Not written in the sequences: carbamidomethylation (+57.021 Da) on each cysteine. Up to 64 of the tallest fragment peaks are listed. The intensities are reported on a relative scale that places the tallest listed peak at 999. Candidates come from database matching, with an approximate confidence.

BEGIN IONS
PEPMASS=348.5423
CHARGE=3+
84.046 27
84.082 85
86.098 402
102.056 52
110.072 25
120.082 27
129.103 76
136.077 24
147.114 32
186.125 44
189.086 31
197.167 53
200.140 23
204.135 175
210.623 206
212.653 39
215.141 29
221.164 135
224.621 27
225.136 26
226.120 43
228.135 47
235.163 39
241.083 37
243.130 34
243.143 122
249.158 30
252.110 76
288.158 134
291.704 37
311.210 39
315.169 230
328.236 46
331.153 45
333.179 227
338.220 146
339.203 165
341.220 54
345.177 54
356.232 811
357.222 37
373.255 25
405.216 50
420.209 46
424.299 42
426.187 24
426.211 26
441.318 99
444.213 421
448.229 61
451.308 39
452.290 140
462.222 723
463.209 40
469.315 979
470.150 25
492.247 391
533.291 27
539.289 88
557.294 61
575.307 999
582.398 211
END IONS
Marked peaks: 147.114 = y1 +K, 204.135 = y2 +G, 333.179 = y3 +E, 462.222 = y4 +E, 575.307 = y5 +L, 288.158 = y5^2, 243.143 = b2 +KN, 356.232 = b3 +I, 469.315 = b4 +I, 235.163 = b4^2, 582.398 = b5 +L, 291.704 = b5^2, 129.103 = y1-H2O, 186.125 = y2-H2O, 315.169 = y3-H2O, 444.213 = y4-H2O, 557.294 = y5-H2O, 225.136 = b2-H2O, 226.120 = b2-NH3, 338.220 = b3-H2O, 339.203 = b3-NH3, 451.308 = b4-H2O, 452.290 = b4-NH3, 328.236 = a3, 441.318 = a4, 200.140 = internal NI-CO, 228.135 = internal NI, 341.220 = internal NII, 84.046 = immonium E-H2O, 84.082 = immonium K-NH3, 86.098 = immonium L/I, 102.056 = immonium E
Shortlist:
* KNIILEEGK [99%]
Modified residues: none | Chemical formula: C46H82N12O15 | Calculated monoisotopic mass: 1042.6023 Da | Matched intensity: 79% | Protein: Cofilin-1 (CFL1, P23528) | Protein positions: 45-53 | Protein's organism: Homo sapiens | Neutral mass: 1042.605 Da

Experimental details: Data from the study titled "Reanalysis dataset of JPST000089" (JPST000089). The specimen is from Homo sapiens. Digestion enzyme: trypsin. Tandem mass spectra were obtained on TripleTOF 5600.